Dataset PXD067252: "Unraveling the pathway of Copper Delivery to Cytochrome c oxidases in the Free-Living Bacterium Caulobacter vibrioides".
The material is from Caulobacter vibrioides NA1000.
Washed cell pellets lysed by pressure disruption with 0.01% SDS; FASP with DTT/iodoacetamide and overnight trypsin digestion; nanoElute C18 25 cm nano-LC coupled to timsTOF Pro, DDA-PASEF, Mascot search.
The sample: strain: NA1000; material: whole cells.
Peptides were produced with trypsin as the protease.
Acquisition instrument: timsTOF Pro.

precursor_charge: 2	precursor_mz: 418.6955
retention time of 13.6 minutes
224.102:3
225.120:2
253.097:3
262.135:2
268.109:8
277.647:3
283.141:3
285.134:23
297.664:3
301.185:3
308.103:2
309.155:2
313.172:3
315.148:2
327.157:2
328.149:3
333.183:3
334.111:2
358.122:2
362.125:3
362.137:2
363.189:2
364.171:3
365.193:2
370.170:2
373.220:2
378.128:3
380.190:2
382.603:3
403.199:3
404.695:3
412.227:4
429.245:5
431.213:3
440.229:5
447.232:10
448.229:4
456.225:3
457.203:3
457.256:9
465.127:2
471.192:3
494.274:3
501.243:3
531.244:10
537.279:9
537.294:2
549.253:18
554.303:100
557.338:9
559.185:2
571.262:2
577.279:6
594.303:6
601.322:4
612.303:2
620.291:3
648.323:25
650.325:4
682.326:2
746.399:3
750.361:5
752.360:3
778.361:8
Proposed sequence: GMVEGTDK
Est. probability: 90%
Modifications: none | Mass error: +2.2 ppm | Explained intensity: 15% | Bond coverage: 4 of 7 | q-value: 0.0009 | Protein: Inositol-1-monophosphatase (suhB, Q9A3D5) | Protein's organism: Caulobacter vibrioides | Precursor neutral mass: 835.376 Da
Matched peaks:
262.135  y2
363.189  y3
549.253  y5
648.323  y6
531.244  y5-H2O